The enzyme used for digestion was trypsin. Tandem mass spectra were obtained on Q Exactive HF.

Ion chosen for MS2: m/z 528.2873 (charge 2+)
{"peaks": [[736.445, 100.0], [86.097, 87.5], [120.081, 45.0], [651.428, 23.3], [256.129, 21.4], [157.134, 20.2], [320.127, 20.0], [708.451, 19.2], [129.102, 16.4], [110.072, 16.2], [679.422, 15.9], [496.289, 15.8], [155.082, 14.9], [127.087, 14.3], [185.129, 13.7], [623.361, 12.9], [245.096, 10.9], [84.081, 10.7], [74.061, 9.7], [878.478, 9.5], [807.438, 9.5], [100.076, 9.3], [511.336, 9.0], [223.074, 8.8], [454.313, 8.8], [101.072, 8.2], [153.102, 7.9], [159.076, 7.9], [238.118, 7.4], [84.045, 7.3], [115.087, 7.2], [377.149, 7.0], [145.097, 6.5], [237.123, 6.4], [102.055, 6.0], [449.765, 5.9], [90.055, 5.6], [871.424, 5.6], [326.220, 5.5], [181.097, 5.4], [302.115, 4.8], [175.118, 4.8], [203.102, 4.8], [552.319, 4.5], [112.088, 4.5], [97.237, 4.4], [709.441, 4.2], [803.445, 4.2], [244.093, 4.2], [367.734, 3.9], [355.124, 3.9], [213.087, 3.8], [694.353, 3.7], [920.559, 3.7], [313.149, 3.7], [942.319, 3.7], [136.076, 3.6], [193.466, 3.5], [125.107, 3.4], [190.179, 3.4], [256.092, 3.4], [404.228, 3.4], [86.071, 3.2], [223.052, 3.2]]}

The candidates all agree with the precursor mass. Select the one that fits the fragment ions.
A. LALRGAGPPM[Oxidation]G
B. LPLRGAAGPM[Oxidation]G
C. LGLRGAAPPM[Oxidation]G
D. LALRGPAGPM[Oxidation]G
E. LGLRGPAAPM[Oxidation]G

LALRGPAGPM[Oxidation]G, listed as D. Matched ions (b and y): 6 for A, 5 for B, 3 for C, 8 for D and 3 for E.

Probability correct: 0.95
Peak identities: 223.074 [y2 +M[Oxidation]G], 320.127 [y3 +P], 377.149 [y4 +G], 185.129 [b2 +LA], 454.313 [b4 +LR], 511.336 [b5 +G], 679.422 [b7 +PA], 736.445 [b8 +G], 159.076 [y2-CH4SO], 256.129 [y3-CH4SO], 302.115 [y3-H2O], 313.149 [y4-CH4SO], 878.478 [y10-CH4SO], 157.134 [a2], 651.428 [a7], 708.451 [a8], 496.289 [prec-CH4SO^2+], 86.097 [imm(L/I)], 112.088 [imm(R-NH3)]